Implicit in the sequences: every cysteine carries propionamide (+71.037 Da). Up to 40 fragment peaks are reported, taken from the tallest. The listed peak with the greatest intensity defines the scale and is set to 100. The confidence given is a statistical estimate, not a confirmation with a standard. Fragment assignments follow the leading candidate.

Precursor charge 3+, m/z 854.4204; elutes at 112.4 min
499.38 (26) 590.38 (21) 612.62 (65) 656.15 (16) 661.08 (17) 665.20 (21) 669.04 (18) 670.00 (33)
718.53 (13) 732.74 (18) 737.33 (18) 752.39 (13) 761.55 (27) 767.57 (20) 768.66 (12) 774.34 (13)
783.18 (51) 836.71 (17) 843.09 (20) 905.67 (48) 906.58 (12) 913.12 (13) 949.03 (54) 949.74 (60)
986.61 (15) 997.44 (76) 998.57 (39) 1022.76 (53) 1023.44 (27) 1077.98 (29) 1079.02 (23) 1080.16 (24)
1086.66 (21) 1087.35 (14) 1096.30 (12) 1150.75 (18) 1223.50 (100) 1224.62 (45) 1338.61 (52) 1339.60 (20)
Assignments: 499.38 y9^2 | 590.38 y6 | 612.62 y11^2 | 665.20 b5 | 669.04 y12^2 | 670.00 b11^2 | 718.53 b12^2 | 732.74 y13^2 | 737.33 y7 | 752.39 b6 | 767.57 y20^3 | 774.34 b13-NH3^2 or b13-H2O^2 | 783.18 b13^2 | 905.67 y16^2 | 913.12 b15^2 | 949.03 y17^2 | 986.61 b16^2 | 997.44 y9 | 998.57 y9 13C | 1022.76 y18^2 | 1086.66 y19^2 | 1150.75 y20^2 | 1223.50 y11 | 1224.62 y11 13C | 1338.61 b11 | 1339.60 b11 13C
Candidate: FNQQFSPTFKLPEPYFGETGAR
P(correct): 99%
Modified residues: none
Molecular formula: C120H169N29O34
Monoisotopic mass: 2560.2387 Da
Error: +0.3 ppm
Bond coverage: 12 of 21
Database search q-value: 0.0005
Protein: Tryptophan--tRNA ligase (trpS, A0A4V1GMD9)
Protein positions: 167-188
Species: Eubacterium maltosivorans
Order not fixed by the main ion series: F1-N2, P7-F9, P14-Y15, G17-R22

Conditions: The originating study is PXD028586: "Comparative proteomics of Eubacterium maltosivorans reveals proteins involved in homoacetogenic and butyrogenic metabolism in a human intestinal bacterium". Sampled organism(s): Eubacterium maltosivorans. Eubacterium maltosivorans, a human intestinal acetogen, was grown on lactate plus acetate, on H2/CO2, or on glucose to find proteins involved in lactate use and in the Wood-Ljungdahl pathway. Cell proteomes from each growth condition (three biological replicates each) were compared. Cells harvested at late exponential phase; in-stage-tip preparation with DTT reduction, acrylamide alkylation, on-tip trypsin digestion on C18 membranes; nanoLC-MS/MS on an LTQ-Orbitrap XL. Experimental condition: material: cells; time: late exponential phase. Proteins were digested with trypsin. MS2 fragmentation method: CID. Fragment tolerance: 0.5 m/z.